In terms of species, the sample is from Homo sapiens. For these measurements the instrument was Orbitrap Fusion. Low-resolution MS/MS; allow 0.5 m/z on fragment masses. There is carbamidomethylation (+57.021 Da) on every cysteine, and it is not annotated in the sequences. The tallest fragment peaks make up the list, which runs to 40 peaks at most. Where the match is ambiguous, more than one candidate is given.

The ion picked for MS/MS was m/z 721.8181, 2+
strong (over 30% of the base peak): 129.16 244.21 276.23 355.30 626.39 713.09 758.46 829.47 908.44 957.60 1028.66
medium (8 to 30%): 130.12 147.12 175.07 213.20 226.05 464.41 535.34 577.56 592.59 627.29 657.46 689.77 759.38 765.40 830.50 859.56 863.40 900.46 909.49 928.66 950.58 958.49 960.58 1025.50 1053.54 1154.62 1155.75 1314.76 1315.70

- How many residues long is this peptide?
  Its length is 11 residues.

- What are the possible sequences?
  - KCEMETEYQPK	99%

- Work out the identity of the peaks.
  129.16 y1-H2O, 713.09 prec-H2O(2+), 244.21 y2, 908.44 b7, 535.34 y4, 1154.62 y9, 147.12 y1, 1053.54 b8-H2O, 765.40 y6, 1314.76 y10, 1315.70 y10 iso1, 1025.50 y8, 1155.75 y9 iso1

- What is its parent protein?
  PPP2R1A-PPP2R2A-interacting phosphatase regulator 1 (PABIR1, Q96E09), residues 205 to 215.

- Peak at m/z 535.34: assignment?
  At m/z 535.34: y4, corresponding to the last 4 residues (YQPK), charge 1+.